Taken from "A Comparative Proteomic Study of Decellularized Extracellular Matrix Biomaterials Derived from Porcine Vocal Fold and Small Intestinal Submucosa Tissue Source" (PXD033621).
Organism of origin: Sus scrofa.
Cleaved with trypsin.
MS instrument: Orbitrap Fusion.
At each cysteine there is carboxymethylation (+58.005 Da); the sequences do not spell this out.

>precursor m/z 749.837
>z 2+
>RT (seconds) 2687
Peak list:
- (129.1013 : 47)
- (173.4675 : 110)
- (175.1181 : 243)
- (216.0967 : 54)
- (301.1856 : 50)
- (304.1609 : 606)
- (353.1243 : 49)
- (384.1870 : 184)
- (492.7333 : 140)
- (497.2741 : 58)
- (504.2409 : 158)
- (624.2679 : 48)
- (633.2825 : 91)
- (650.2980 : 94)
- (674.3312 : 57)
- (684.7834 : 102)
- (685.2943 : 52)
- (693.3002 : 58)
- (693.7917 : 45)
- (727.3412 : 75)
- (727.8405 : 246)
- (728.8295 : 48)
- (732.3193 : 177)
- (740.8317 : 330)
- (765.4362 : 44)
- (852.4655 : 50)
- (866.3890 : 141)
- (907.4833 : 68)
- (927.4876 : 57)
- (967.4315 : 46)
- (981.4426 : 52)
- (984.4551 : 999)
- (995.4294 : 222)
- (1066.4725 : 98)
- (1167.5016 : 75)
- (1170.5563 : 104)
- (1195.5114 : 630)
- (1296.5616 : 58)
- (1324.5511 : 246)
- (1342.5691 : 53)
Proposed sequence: no reliable match
Observed mass: 1497.659 Da